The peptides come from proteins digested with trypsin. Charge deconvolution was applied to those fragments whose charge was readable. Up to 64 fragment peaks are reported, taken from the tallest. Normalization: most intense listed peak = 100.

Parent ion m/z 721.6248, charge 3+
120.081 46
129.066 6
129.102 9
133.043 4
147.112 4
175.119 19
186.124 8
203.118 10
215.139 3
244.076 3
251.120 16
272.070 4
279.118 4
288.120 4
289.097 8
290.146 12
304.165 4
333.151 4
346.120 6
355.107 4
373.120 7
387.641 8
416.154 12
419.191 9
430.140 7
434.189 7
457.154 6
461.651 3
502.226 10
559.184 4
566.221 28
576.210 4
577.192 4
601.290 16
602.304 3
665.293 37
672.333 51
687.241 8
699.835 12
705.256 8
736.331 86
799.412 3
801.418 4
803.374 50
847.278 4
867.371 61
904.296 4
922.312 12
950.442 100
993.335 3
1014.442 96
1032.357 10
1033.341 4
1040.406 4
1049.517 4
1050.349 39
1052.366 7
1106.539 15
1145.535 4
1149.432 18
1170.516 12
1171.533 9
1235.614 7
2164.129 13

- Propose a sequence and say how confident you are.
  EC[Carbamidomethyl]TGEQC[Carbamidomethyl]GAGVFMAVM[Oxidation]EDR - almost certain

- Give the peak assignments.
  y8-CH4SO	950.442
y8	1014.442
y6	736.331
y7	867.371
y6-CH4SO	672.333
y7-CH4SO	803.374
Imm-F	120.081
b10	1050.349
y5	665.293
y4	566.221
y1	175.119
b11	1149.432
FM-CO internal	251.120
y10-CH4SO	1106.539
y10	1170.516
b8	922.312
y2	290.146
y4-CH4SO	502.226
b10-H2O	1032.357
y3	419.191
QC[Carbamidomethyl] internal	289.097
b6	705.256
b6-H2O	687.241
y7++	434.189
b4-H2O	430.140
b3-H2O	373.120
GA internal	129.066
QC[Carbamidomethyl]G internal	346.120
b5-H2O	559.184
TGE internal	288.120
b8-H2O	904.296
Imm-C(cam)	133.043
GVF internal	304.165
b7-H2O	847.278
b2-H2O	272.070
FM internal	279.118
b5	577.192
y9-CH4SO	1049.517
b10-NH3	1033.341
y5++	333.151
b9	993.335